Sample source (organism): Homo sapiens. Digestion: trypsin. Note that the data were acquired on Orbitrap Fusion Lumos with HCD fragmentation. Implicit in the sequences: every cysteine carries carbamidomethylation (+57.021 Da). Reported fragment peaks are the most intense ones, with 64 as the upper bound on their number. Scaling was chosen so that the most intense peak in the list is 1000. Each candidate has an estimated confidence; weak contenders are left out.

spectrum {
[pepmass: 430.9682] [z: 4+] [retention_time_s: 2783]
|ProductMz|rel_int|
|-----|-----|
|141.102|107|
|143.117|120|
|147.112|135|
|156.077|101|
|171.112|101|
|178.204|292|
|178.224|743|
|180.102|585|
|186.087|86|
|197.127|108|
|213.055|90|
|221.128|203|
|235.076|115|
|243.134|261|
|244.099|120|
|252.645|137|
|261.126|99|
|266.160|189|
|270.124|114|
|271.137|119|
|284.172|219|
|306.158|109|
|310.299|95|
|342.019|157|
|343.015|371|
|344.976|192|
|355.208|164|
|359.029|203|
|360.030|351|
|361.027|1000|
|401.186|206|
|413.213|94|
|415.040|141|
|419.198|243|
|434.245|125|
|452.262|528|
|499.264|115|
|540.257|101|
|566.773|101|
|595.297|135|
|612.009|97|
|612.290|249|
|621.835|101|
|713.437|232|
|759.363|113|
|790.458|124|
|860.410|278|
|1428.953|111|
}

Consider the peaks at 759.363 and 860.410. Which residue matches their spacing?
The spacing of 101.047 matches threonine (T), whose residue mass is 101.048.

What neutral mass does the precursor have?
1719.844 Da, which is the difference m/z − 1.00728 multiplied by 4.

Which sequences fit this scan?
LM(+15.99)SAISK(+114.04)TFCPAHK, very high

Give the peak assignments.
147.112: y1, 197.127: b2-CH4SO, 261.126: b2, 266.160: y2-H2O, 284.172: y2, 306.158: internal PAH, 355.208: y3, 401.186: b4-H2O, 419.198: b4, 452.262: y4, 595.297: y9++, 612.290: y5, 759.363: y6, 860.410: y7